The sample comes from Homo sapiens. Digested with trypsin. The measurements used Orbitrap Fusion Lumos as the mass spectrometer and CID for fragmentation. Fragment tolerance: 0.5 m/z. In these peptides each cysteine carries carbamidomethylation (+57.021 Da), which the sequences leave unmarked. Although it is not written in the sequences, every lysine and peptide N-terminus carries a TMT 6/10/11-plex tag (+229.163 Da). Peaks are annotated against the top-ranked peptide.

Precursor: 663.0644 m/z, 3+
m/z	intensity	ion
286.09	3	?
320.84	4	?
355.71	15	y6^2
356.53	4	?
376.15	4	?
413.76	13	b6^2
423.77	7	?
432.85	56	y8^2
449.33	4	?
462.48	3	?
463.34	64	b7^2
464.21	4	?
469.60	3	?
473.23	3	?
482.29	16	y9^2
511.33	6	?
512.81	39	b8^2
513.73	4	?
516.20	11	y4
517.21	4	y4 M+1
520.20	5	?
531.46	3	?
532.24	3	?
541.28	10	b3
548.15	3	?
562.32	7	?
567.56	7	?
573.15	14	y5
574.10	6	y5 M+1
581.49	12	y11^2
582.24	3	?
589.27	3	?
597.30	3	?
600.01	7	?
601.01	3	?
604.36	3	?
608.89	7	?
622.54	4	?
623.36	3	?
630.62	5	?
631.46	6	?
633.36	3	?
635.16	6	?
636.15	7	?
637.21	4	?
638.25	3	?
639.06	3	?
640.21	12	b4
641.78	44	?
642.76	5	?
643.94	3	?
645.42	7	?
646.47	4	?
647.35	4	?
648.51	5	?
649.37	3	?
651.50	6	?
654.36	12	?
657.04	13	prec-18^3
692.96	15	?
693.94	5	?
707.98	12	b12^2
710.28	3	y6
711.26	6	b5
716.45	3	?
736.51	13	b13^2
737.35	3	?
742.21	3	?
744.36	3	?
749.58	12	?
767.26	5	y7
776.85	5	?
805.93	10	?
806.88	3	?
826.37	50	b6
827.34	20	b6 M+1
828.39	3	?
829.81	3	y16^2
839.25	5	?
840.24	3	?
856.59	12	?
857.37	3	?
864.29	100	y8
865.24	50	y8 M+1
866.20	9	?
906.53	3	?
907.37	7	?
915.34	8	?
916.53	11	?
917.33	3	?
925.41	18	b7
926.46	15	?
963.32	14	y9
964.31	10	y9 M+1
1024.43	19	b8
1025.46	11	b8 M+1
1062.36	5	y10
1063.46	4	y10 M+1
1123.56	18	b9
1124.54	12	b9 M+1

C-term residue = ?
R = arginine.

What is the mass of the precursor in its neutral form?
The m/z less the proton mass (1.00728), all multiplied by 3, is 1986.171 Da.

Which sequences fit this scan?
VLVVADVVVPGHGPPFR (99%)

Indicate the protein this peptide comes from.
Metallo-beta-lactamase domain-containing protein 1 (MBLAC1, A4D2B0), residues 220 to 236.

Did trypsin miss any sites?
None.

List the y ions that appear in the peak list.
y4, y5, y6, y7, y8, y9, y10, y11 and y16.

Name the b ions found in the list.
b3, b4, b5, b6, b7, b8, b9, b12 and b13.